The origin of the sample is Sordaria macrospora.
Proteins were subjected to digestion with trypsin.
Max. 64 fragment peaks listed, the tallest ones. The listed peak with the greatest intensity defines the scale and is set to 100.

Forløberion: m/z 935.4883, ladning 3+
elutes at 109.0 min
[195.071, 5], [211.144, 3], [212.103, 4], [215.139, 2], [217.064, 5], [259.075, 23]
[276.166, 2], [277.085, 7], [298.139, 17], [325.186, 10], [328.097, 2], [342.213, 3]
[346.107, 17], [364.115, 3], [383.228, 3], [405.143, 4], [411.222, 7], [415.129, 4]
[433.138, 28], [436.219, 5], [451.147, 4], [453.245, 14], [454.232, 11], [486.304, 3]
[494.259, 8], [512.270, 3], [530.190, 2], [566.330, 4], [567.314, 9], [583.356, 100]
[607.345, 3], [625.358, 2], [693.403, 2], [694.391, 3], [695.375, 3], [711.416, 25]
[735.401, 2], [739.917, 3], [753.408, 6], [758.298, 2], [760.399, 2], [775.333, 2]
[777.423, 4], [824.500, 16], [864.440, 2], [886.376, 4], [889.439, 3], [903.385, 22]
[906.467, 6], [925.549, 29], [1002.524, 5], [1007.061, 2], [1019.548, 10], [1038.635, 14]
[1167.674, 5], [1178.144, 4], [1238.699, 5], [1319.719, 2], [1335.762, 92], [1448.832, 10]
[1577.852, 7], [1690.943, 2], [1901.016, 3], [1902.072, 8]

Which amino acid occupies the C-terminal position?
Residue: arginine (R).

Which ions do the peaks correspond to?
211.14 internal-PL, 212.10 internal-PN, 215.14 internal-IT, 259.08 b2-H2O, 276.17 y2, 277.09 b2, 298.14 internal-PAE, 325.19 internal-PLN, 346.11 b3-H2O, 364.12 b3, 411.22 internal-ELPA, 433.14 b4-H2O, 451.15 b4, 453.25 internal-PLNQ, 454.23 internal-PNLE, 486.30 y4, 512.27 internal-PAEIT, 530.19 b5-H2O, 566.33 y5-NH3, 567.31 internal-PNLEL, 583.36 y5, 625.36 internal-PAEITL, 693.40 y6-H2O, 694.39 y6-NH3, 711.42 y6, 758.30 b7-NH3, 775.33 b7, 824.50 y7, 903.39 b8, 925.55 y8, 1007.06 y18-NH3++, 1038.64 y9, 1167.67 y10, 1238.70 y11, 1335.76 y12, 1448.83 y13, 1902.07 y17

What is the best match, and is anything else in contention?
* (ac)-SM(ox)SSPLNQPNLELPAEITLQPPLTR [very strong, 99%]

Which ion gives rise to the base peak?
That's y5 at m/z 583.356, in other words the last 5 residues (PPLTR), charge 1+.

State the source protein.
Carboxymethylenebutenolidase (SMACR_07279, A0A8S8ZN25), residues 2 to 26.

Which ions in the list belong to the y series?
y2, y4, y5, y6, y7, y8, y9, y10, y11, y12, y13 and y17.